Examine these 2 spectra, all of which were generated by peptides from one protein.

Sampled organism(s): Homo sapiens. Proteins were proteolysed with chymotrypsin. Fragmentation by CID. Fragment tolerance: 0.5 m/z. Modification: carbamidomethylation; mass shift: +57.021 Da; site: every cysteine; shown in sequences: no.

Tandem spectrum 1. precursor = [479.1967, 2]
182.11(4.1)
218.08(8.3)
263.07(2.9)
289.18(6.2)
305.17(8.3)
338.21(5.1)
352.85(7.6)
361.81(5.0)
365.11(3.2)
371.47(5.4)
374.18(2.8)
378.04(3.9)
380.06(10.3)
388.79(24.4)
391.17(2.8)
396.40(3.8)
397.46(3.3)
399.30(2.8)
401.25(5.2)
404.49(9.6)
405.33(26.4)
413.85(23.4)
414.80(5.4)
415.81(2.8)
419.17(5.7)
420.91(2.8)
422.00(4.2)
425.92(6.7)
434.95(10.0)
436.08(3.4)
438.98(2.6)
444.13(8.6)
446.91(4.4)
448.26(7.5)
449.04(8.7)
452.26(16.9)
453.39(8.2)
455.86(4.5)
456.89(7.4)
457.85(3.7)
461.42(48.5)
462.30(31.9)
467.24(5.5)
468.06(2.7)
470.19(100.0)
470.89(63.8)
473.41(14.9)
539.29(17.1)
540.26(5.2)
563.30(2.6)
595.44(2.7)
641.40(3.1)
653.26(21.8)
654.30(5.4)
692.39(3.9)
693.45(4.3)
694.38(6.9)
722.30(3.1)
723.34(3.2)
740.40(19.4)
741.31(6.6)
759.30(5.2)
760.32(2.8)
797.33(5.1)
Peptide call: CGSNSNRY [almost certain]
Peak labels:
182.11(4.1) y1
218.08(8.3) b2
263.07(2.9) ?
289.18(6.2) ?
305.17(8.3) b3
338.21(5.1) y2
352.85(7.6) ?
361.81(5.0) ?
365.11(3.2) ?
371.47(5.4) ?
374.18(2.8) ?
378.04(3.9) ?
380.06(10.3) ?
388.79(24.4) b7^2
391.17(2.8) ?
396.40(3.8) ?
397.46(3.3) ?
399.30(2.8) ?
401.25(5.2) b4-H2O
404.49(9.6) ?
405.33(26.4) ?
413.85(23.4) ?
414.80(5.4) ?
415.81(2.8) ?
419.17(5.7) b4
420.91(2.8) ?
422.00(4.2) ?
425.92(6.7) ?
434.95(10.0) ?
436.08(3.4) ?
438.98(2.6) ?
444.13(8.6) ?
446.91(4.4) ?
448.26(7.5) ?
449.04(8.7) ?
452.26(16.9) y3
453.39(8.2) ?
455.86(4.5) ?
456.89(7.4) ?
457.85(3.7) ?
461.42(48.5) ?
462.30(31.9) ?
467.24(5.5) ?
468.06(2.7) ?
470.19(100.0) precursor-H2O^2
470.89(63.8) ?
473.41(14.9) ?
539.29(17.1) y4
540.26(5.2) y4+i
563.30(2.6) ?
595.44(2.7) ?
641.40(3.1) ?
653.26(21.8) y5
654.30(5.4) y5+i
692.39(3.9) ?
693.45(4.3) ?
694.38(6.9) ?
722.30(3.1) ?
723.34(3.2) y6-NH3
740.40(19.4) y6
741.31(6.6) y6+i
759.30(5.2) b7-NH3
760.32(2.8) b7-NH3+i
797.33(5.1) y7

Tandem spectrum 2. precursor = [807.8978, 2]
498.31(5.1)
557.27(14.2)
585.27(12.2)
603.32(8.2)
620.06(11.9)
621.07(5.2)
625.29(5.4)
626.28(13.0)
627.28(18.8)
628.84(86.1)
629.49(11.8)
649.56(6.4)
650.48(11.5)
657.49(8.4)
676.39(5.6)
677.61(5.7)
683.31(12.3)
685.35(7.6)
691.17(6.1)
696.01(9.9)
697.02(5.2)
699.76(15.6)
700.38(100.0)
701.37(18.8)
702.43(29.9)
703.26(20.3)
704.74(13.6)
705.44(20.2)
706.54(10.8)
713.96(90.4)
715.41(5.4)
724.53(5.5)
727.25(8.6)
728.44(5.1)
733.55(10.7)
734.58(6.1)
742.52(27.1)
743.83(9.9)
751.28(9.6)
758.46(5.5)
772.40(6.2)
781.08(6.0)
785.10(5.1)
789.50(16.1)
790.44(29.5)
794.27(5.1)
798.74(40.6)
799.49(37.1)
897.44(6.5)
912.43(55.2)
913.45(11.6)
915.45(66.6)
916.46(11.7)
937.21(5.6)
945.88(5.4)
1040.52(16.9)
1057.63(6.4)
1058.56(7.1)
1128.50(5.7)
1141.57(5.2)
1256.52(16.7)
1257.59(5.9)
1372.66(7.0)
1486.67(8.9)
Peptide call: KNWRDPDQTDGLGL [almost certain]
Peak labels:
498.31(5.1) ?
557.27(14.2) y6-H2O or a4
585.27(12.2) b4
603.32(8.2) ?
620.06(11.9) ?
621.07(5.2) ?
625.29(5.4) ?
626.28(13.0) ?
627.28(18.8) ?
628.84(86.1) b10^2
629.49(11.8) ?
649.56(6.4) ?
650.48(11.5) ?
657.49(8.4) b11^2
676.39(5.6) ?
677.61(5.7) ?
683.31(12.3) b5-NH3
685.35(7.6) y7-H2O
691.17(6.1) ?
696.01(9.9) ?
697.02(5.2) ?
699.76(15.6) ?
700.38(100.0) b5
701.37(18.8) b5+i
702.43(29.9) ?
703.26(20.3) ?
704.74(13.6) ?
705.44(20.2) ?
706.54(10.8) ?
713.96(90.4) b12^2
715.41(5.4) ?
724.53(5.5) ?
727.25(8.6) ?
728.44(5.1) ?
733.55(10.7) ?
734.58(6.1) ?
742.52(27.1) b13^2
743.83(9.9) y13^2
751.28(9.6) ?
758.46(5.5) ?
772.40(6.2) ?
781.08(6.0) ?
785.10(5.1) ?
789.50(16.1) ?
790.44(29.5) ?
794.27(5.1) ?
798.74(40.6) precursor-H2O^2
799.49(37.1) ?
897.44(6.5) y9-H2O
912.43(55.2) b7
913.45(11.6) b7+i
915.45(66.6) y9
916.46(11.7) y9+i
937.21(5.6) ?
945.88(5.4) ?
1040.52(16.9) b8
1057.63(6.4) ?
1058.56(7.1) ?
1128.50(5.7) ?
1141.57(5.2) b9
1256.52(16.7) b10
1257.59(5.9) b10+i
1372.66(7.0) y12
1486.67(8.9) y13

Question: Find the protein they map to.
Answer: Gelsolin (GSN, P06396).

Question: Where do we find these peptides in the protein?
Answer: CGSNSNRY (228-235), KNWRDPDQTDGLGL (394-407).

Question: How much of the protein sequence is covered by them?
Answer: Sequence coverage: 22/782 residues, 3%.